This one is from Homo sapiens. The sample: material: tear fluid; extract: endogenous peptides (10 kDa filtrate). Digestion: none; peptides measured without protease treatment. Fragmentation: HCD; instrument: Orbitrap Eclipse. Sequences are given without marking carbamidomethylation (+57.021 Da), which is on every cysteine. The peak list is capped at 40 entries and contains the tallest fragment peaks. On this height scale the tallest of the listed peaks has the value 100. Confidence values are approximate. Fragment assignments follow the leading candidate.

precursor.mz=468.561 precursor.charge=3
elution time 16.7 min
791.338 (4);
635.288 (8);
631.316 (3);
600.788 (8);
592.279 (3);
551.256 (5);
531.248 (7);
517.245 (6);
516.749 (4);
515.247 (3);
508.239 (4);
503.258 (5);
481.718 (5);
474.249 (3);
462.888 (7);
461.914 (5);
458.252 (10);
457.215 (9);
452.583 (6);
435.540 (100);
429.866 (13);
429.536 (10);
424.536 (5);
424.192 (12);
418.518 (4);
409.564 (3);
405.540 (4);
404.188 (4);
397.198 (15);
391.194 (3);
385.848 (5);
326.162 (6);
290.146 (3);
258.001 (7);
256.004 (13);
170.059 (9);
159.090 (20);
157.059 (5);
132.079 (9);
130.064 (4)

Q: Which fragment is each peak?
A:
159.090,immonium W
326.162,b2-NH3
462.888,parent-NH3+++
503.258,y4
508.239,b7++
531.248,y8++
600.788,y9-NH3++
631.316,y5
635.288,b9-NH3++
791.338,y6

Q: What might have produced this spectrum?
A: WRNRCQNRDV
Match probability: 99%

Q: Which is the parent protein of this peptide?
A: Lysozyme C (LYZ, P61626), residues 130 to 139.

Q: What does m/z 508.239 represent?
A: m/z: 508.239 | Ion: b7++ | Description: the first 7 residues (WRNRCQN), charge 2+

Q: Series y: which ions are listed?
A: y4, y5, y6 and y8.

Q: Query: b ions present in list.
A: b7.